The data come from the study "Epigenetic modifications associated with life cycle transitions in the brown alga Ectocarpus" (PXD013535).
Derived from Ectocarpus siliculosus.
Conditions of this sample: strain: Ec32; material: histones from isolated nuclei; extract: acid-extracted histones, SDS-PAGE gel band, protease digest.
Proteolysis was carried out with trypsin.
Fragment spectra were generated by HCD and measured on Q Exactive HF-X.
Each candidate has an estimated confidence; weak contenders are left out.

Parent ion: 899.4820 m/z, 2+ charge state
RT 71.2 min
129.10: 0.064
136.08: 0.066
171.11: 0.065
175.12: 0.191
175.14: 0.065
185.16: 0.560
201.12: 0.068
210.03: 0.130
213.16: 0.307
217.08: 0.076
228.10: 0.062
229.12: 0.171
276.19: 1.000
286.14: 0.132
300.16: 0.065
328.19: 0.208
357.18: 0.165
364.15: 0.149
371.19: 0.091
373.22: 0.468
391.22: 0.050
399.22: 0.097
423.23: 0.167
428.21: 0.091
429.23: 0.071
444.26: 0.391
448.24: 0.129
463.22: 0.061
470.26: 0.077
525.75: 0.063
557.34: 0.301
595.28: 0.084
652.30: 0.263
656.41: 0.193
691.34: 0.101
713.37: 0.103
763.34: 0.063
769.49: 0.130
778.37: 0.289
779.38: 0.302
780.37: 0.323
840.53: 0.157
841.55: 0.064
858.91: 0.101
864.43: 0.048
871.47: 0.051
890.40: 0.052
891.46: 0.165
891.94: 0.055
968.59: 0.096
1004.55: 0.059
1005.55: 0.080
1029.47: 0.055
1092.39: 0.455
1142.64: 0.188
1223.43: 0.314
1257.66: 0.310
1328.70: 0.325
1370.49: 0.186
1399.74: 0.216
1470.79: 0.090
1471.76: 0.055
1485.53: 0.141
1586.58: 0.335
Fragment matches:
175.12 → y_1
201.12 → a_2
229.12 → b_2
286.14 → DVA internal
328.19 → b_3
357.18 → DVAA internal
373.22 → y_3
399.22 → b_4
444.26 → y_4
470.26 → b_5
557.34 → y_5
656.41 → y_6
769.49 → y_7
840.53 → y_8
968.59 → y_9
1029.47 → b_10
1142.64 → y_10
1257.66 → y_11
1328.70 → y_12
1399.74 → y_13
1470.79 → y_14
Best hit: IDVAAADC[Propionamide]QALVLAPTR
Est. probability: 0.90
Calculated monoisotopic mass: 1796.9455 Da
Error: +2.2 ppm
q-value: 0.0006
From protein: RNA helicase (EIF4A, D7FQL1)
Neutral mass: 1796.949 Da
Order not shown by the fragments: I1-D2, P15-T16